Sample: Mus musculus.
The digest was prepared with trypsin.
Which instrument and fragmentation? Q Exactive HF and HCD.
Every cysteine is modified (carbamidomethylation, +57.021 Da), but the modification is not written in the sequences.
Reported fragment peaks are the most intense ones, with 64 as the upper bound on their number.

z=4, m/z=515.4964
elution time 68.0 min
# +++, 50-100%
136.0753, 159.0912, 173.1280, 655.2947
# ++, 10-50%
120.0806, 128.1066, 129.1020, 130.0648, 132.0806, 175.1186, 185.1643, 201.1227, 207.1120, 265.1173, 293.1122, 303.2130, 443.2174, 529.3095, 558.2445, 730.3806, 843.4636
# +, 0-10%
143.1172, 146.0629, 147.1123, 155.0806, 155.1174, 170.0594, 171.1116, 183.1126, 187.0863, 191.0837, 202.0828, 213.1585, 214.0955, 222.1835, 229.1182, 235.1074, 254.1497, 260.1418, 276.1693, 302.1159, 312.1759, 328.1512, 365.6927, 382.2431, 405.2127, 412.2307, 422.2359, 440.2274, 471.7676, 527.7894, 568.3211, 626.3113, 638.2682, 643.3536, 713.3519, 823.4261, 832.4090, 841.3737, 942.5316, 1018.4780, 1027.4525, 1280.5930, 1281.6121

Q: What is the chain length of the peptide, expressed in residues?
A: 17 residues in total.

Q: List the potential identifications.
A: TVMSTMKPGVWWPDMHR - 99%

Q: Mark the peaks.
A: 155.0806 [int PG], 159.0912 [imm W], 173.1280 [a2], 175.1186 [y1], 183.1126 [b2-H2O], 201.1227 [b2], 254.1497 [int PGV], 260.1418 [int MK], 312.1759 [y2], 328.1512 [y5(2+)], 382.2431 [int KPGV], 440.2274 [int PGVW], 443.2174 [y3], 558.2445 [y4], 638.2682 [y5-NH3], 655.2947 [y5], 841.3737 [y6], 1027.4525 [y7], 1280.5930 [y10]
Probably mixed in: FKEISFAYEVLSNPEKR (4+, m/z 515.02): 276.1693 [b2], 303.2130 [y2], 405.2127 [b3], 529.3095 [y4], 643.3536 [y5], 730.3806 [y6], 823.4261 [b7], 843.4636 [y7], 942.5316 [y8]